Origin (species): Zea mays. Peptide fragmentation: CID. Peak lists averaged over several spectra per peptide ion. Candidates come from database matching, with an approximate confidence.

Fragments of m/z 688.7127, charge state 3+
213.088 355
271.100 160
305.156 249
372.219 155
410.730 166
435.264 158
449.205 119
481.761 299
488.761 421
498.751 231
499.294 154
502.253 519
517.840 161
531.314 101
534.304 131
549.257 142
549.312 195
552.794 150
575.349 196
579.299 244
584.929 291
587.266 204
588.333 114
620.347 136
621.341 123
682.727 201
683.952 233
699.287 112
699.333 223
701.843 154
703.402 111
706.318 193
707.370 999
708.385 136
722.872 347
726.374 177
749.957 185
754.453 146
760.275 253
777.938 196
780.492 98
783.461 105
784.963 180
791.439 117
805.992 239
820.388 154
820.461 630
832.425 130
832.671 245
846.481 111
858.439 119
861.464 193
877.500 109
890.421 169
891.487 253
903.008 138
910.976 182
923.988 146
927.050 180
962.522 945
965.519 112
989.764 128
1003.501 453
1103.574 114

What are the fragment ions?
{"305.156": "y2-NH3", "410.730": "y7++", "435.264": "y3", "449.205": "internal PDHV", "481.761": "y9++", "502.253": "b9++", "549.312": "y4", "620.347": "y5", "707.370": "y6", "708.385": "y6 isotope", "722.872": "b14++", "820.461": "y7", "861.464": "y16-NH3++", "890.421": "b8", "891.487": "y8", "962.522": "y9", "1003.501": "b9"}

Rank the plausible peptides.
  LPDHVQEALVAAISANIFR (prob. 0.99)

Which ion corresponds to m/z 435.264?
The m/z 435.264 peak is y3, meaning the last 3 residues (IFR), charge 1+.

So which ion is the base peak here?
Ion: y6. m/z: 707.370. Corresponds to the last 6 residues (SANIFR), charge 1+.